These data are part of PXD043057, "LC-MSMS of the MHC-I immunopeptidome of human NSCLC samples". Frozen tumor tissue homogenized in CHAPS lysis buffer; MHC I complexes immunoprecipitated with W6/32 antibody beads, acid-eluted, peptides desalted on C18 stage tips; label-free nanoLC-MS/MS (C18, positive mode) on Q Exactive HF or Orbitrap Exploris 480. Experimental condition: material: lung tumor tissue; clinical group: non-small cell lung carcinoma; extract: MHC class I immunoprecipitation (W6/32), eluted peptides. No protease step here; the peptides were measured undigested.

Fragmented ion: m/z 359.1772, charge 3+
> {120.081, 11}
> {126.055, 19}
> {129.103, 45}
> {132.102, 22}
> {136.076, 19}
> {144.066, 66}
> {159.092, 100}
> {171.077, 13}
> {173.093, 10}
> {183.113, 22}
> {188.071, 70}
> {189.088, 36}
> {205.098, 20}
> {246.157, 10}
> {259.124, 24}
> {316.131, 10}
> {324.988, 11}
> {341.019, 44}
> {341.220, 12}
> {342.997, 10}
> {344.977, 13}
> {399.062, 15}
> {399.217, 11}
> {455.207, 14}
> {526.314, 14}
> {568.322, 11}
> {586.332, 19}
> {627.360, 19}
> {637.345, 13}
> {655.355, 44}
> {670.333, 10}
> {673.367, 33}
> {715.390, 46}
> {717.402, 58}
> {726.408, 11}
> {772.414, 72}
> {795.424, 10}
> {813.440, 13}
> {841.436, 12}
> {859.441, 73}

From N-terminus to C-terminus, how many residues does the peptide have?
It contains 9 residues.

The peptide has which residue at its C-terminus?
Tryptophan, written W.

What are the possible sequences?
DTSGPRKEW (99%)

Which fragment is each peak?
159.092 = imm W, 189.088 = a2, 205.098 = y1, 316.131 = y2-H2O, 715.390 = y5, 772.414 = y6, 841.436 = y7-H2O, 859.441 = y7

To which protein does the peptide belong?
SAFB-like transcription modulator (SLTM, Q9NWH9), residues 960 to 968.